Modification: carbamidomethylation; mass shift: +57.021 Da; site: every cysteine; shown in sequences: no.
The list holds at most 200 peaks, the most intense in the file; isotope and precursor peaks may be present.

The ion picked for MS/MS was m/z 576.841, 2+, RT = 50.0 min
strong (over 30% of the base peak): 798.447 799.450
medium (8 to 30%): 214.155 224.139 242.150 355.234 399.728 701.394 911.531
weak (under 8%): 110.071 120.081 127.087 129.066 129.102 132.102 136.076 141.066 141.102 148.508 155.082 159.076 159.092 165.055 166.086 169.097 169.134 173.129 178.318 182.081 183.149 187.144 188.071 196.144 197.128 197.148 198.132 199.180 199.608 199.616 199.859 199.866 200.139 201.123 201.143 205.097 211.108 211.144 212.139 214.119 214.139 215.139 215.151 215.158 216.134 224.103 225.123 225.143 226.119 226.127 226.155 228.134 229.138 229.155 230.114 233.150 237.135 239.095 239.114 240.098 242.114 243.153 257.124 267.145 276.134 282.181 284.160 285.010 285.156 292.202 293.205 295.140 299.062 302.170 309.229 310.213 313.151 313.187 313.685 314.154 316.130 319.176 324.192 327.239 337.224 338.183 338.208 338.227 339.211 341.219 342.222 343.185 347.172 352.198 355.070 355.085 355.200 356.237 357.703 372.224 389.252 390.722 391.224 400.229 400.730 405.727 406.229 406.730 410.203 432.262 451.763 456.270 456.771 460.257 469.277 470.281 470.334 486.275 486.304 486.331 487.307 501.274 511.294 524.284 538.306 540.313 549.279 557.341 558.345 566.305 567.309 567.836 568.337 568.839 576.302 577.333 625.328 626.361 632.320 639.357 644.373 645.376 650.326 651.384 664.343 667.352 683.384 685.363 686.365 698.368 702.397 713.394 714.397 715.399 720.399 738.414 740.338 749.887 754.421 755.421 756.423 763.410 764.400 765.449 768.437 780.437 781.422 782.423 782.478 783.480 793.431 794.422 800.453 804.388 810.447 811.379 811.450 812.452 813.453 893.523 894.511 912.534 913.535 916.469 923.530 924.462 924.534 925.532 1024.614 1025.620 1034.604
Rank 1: QLLRGPEVQL [0.30]; alternatively QLLGRPEVQL [0.20]; alternatively none of these [0.50]
Two adjacent residues could be the other way round.
Neutral mass: 1151.667 Da
Fragment assignments (first sequence): int. GP-CO = 127.087, y1 = 132.102, int. GP = 155.082, int. VQ-CO = 200.139, int. VQ-CO+i = 201.143, a2 = 214.155, a2+i = 215.158, b2-H2O = 224.139, b2-NH3 = 225.123, b2-H2O+i = 225.143, b2-NH3+i = 226.127, int. VQ = 228.134, int. VQ+i = 229.138, b2 = 242.150, b2+i = 243.153, a3 = 327.239, b3-H2O = 337.224, b3-NH3 = 338.208, b3-H2O+i = 338.227, b3-NH3+i = 339.211, y3-H2O = 341.219, b3 = 355.234, b3+i = 356.237, y7-H2O^2 = 390.722, y7-H2O^2+i = 391.224, y7^2 = 399.728, y7^2+i = 400.229, y7^2+2i = 400.730, y8^2 = 456.270, y8^2+i = 456.771, b9^2 = 511.294, p-H2O^2 = 567.836, p-H2O^2+i = 568.337, p-H2O^2+2i = 568.839, y7-H2O = 780.437, y7-NH3 = 781.422, y7-NH3+i = 782.423, y7 = 798.447, y7+i = 799.450, y7+2i = 800.453, b8 = 893.523, y8-NH3 = 894.511, y8 = 911.531, y8+i = 912.534, y8+2i = 913.535, y9 = 1024.614, y9+i = 1025.620

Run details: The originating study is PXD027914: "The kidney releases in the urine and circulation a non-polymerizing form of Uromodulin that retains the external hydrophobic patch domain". In terms of species, the sample is from Homo sapiens. Experimental condition: method: Orbitrap Fusion Lumos, chymotrypsin digest, EThcD. Peptides were produced with chymotrypsin as the protease. Fragmentation mode: HCD.